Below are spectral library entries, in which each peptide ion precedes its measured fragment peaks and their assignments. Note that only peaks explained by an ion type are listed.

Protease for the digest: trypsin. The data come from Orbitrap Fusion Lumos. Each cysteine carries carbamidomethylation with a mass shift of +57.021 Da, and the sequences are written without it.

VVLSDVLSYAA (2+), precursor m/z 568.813
136.076 | 100.0 "Imm-Y"
161.092 | 40.1 "y2"
171.149 | 50.7 "a2"
199.144 | 42.6 "b2"
201.124 | 5.3 "LS internal"
207.113 | 9.0 "YA-CO internal"
213.160 | 6.3 "VL internal"
223.108 | 16.0 "SY-CO internal"
235.108 | 14.9 "YA internal"
251.103 | 14.6 "SY internal"
298.140 | 4.3 "LSD-H2O internal"
302.135 | 14.8 "SDV internal"
312.229 | 10.6 "b3"
316.151 | 11.3 "LSD internal"
322.140 | 7.9 "SYA internal"
324.156 | 4.8 "y3"
381.249 | 7.7 "b4-H2O"
399.261 | 4.4 "b4"
415.218 | 28.7 "VLSD internal"
486.290 | 5.7 "a5"
496.276 | 12.7 "b5-H2O"
514.286 | 41.7 "b5"
585.357 | 7.5 "a6"
595.343 | 10.2 "b6-H2O"
613.353 | 40.8 "b6"
726.438 | 10.4 "b7"
795.457 | 39.3 "b8-H2O"
813.465 | 5.9 "b8"
Confidence: very high